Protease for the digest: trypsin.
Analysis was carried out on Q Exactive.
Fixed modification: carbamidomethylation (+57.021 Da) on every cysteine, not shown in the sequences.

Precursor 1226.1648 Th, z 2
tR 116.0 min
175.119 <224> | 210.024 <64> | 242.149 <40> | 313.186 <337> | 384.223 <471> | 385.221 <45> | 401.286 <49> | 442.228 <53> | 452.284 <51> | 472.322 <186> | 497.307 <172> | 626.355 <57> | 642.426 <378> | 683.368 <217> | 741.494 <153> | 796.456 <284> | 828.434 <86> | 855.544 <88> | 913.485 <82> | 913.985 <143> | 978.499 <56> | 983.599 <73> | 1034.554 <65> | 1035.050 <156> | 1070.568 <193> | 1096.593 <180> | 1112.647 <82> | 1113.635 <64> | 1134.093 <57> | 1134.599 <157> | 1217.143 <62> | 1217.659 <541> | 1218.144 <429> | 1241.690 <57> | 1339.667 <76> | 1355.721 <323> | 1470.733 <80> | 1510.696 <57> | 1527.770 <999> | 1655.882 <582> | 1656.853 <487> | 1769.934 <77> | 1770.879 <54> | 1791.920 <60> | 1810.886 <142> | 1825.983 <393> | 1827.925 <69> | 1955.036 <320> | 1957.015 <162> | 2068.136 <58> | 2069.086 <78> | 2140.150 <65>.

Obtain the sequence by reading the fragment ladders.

The neutral mass is 2450.315 Da for the 2+ precursor at m/z 1226.1648.

y ladder, read from the C-terminal end, beginning with water plus a proton (19.018):
y1 175.119: +156.101 = R
y3 401.286: +226.167 = possibly L/I + L/I
y4 472.322: +71.036 = A
y6 642.426: +170.104 = perhaps A + V, or G + L/I (order unknown)
y7 741.494: +99.068 = V
y8 855.544: +114.050 = N
y9 983.599: +128.055 = Q
y10 1112.647: +129.048 = E
y11 1241.690: +129.043 = E
y12 1355.721: +114.031 = N
y13 1470.733: +115.012 = D
y14 1527.770: +57.037 = G
y15 1655.882: +128.112 = K
y17 1825.983: +170.101 = perhaps A + V, or G + L/I (order unknown)
y18 1955.036: +129.053 = E
y19 2068.136: +113.100 = L/I
MH+ exceeds the last y ion by 383.19, corresponding to a gap that this step does not resolve

b series, read from the N-terminus, beginning at a proton (1.007):
b? 313.186: +312.179 = a gap that this step does not resolve
b? 384.223: +71.037 = A
b? 497.307: +113.084 = L/I
b? 626.355: +129.048 = E
b? 683.368: +57.013 = G
b? 796.456: +113.088 = L/I
b? 1096.593: +300.137 = perhaps H + Y, or N + W (order unknown)
b? 1339.667: +243.074 = perhaps D + Q, or E + N (order unknown)

Result: (312.179 Da)ALEGLKGDNEEQNV(170.104 Da)A(226.167 Da)R, incomplete where a mass is shown. Mass does not tell L from I, so L stands for either.

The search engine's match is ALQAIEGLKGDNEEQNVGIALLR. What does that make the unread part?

312.179: ALQ, 312.180 by calculation
170.104: GI, 170.106 by calculation
226.167: LL, 226.168 by calculation
The peptide's calculated mass is 2450.313 Da.

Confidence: 0.99
Peak annotations:
ion	m/z
y14	1527.770
y15	1655.882
prec-NH3++	1217.659
b4	384.223
y17	1825.983
y6	642.426
b3	313.186
y12	1355.721
y18	1955.036
b8	796.456
y1	175.119
b7	683.368
y4	472.322
b11	1096.593
b5	497.307
y19++ isotope	1035.050
y7	741.494
y17++ isotope	913.985
y8	855.544
y15++	828.434
y10	1112.647
y17++	913.485
y13	1470.733
b13	1339.667
y9	983.599
y19++	1034.554
prec-H2O++	1217.143
b17-H2O	1791.920
y19	2068.136
y11	1241.690
b6	626.355
y21++	1134.093
internal QAIE	442.228
y3	401.286
internal LQ	242.149